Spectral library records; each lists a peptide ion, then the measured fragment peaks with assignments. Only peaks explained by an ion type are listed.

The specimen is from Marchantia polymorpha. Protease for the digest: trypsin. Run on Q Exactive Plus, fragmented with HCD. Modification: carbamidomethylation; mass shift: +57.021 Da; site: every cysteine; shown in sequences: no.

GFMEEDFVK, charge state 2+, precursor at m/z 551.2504
177.102: 100 a_2
120.081: 74 imm(F)
897.402: 47 y_7
104.053: 45 imm(M)
766.360: 43 y_6
147.113: 37 y_1
205.097: 24 b_2
129.102: 23 y_1-H2O
637.319: 18 y_5
130.086: 15 y_1-NH3
393.250: 12 y_3
261.090: 10 int. ME
246.180: 9 y_2
508.276: 9 y_4
235.107: 8 int. DF-CO
233.095: 8 int. ME-CO
748.346: 7 y_6-H2O
505.161: 7 int. MEED
392.143: 7 int. EDF
449.204: 6 y_7++
374.120: 5 int. EED
187.087: 4 b_2-H2O
102.055: 4 imm(E)
263.102: 3 int. DF
Confidence: 0.99

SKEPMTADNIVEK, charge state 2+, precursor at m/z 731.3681
1117.552: 100 y_10
345.176: 63 b_3
129.102: 57 y_1-H2O
216.134: 54 b_2
327.167: 24 b_3-H2O
559.281: 19 y_10++
889.454: 17 y_8
1246.585: 16 y_11
602.344: 11 y_5
147.111: 10 y_1
1020.481: 9 y_9
276.154: 9 y_2
788.401: 8 y_7
258.143: 8 y_2-H2O
198.122: 6 b_2-H2O
717.372: 6 y_6
630.249: 5 int. PMTADN
550.270: 5 y_10-H2O++
1100.513: 4 y_10-NH3
1099.517: 4 y_10-H2O
130.085: 4 y_1-NH3
375.222: 4 y_3
317.178: 4 a_3
104.053: 3 imm(M)
Confidence: 0.99

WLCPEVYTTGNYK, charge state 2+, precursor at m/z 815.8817
1171.560: 100 y_10
272.175: 75 a_2
300.170: 51 b_2
460.199: 38 b_3
846.395: 36 y_7
1331.589: 36 y_11
666.299: 35 y_11++
133.043: 28 imm(C(cam))
683.333: 22 y_6
586.286: 19 y_10++
159.091: 18 imm(W)
945.458: 15 y_8
129.102: 13 y_1-H2O
136.075: 13 imm(Y)
582.287: 13 y_5
147.113: 11 y_1
387.131: 11 int. CPE
130.086: 9 y_1-NH3
481.240: 8 y_4
227.101: 7 int. PE
258.089: 7 int. CP
432.206: 7 a_3
326.171: 6 int. PEV
486.201: 6 int. CPEV
229.117: 6 int. EV
828.387: 5 y_7-H2O
199.107: 5 int. PE-CO
274.121: 5 int. LC
201.123: 5 int. EV-CO
Confidence: 0.99

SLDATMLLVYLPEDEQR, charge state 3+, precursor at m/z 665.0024
773.340: 100 y_6
136.075: 45 imm(Y)
173.128: 41 a_2
387.173: 30 y_6++
227.175: 28 int. LL
199.180: 23 int. LL-CO
1049.491: 21 y_8
201.123: 13 b_2
886.415: 12 y_7
175.119: 12 y_1
303.177: 10 y_2
676.284: 9 y_5
714.342: 9 b_7-H2O
432.219: 9 y_3
547.246: 8 y_4
601.263: 7 b_6-H2O
827.430: 6 b_8-H2O
732.356: 6 b_7
845.447: 6 b_8
102.055: 6 imm(E)
185.163: 4 int. LV-CO
316.150: 4 b_3
944.488: 4 y_16-H2O++
101.071: 4 imm(Q)
258.108: 3 int. EQ
245.076: 3 int. ED
443.712: 3 y_7++
213.159: 3 int. LV
Confidence: 0.99